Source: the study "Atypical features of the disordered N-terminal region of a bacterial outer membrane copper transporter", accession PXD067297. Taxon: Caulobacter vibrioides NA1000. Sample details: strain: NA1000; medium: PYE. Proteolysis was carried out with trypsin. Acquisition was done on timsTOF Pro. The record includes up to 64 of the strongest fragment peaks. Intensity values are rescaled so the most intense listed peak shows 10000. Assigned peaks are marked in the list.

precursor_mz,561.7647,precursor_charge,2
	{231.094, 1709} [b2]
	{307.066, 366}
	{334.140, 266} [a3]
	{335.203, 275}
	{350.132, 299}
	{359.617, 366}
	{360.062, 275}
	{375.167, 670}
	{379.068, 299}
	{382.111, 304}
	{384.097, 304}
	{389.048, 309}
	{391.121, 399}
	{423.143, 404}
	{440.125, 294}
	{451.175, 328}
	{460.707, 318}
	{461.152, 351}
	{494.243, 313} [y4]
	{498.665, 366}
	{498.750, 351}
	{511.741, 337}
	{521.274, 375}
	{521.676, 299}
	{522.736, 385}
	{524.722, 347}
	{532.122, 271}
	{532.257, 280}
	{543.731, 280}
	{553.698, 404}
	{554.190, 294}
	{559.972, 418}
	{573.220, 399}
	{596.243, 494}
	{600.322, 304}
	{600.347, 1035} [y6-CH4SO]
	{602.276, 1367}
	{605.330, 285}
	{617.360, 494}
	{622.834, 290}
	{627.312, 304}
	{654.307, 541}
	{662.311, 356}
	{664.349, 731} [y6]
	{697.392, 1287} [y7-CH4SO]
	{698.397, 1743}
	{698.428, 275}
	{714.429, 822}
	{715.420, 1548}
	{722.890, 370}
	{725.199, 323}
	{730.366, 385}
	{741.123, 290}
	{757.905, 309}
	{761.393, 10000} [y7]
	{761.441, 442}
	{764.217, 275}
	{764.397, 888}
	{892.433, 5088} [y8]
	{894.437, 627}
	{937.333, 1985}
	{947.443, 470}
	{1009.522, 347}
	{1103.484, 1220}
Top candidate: TEMPGLM(ox)ATR
Reliability: 0.40
Runners-up: none found
Measured neutral mass: 1121.515 Da